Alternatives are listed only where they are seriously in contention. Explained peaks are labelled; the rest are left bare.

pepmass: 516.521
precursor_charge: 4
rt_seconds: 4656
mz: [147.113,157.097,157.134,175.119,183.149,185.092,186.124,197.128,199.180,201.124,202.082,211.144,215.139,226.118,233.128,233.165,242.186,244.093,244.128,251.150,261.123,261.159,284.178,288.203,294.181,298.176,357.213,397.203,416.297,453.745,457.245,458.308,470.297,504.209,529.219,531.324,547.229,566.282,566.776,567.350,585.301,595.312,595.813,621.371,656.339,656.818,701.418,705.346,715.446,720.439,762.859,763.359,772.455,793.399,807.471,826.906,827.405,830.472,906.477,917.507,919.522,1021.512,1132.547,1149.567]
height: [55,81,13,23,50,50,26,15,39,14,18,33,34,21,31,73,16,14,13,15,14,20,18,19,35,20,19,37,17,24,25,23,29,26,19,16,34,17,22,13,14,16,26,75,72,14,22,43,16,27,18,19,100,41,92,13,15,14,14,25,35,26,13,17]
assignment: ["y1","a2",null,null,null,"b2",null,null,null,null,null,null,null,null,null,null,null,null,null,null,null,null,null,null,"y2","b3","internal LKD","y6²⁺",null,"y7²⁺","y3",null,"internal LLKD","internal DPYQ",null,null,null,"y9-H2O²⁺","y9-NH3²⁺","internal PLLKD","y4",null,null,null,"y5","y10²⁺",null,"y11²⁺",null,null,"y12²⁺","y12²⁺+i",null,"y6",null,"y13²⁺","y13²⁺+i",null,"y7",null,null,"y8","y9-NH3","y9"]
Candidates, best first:
* SPLLKDPYQDIHAQYFK 0.99
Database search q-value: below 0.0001 | Source protein: Phosphoglucomutase 2 (pgm2, A0A8C4IV70) | Protein positions: 217-233 | Protein's organism: Dicentrarchus labrax | Neutral mass: 2062.055 Da

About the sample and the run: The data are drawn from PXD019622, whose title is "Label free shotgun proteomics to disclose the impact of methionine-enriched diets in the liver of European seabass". Taxonomy: Dicentrarchus labrax. Enzyme: trypsin. Run on Q Exactive.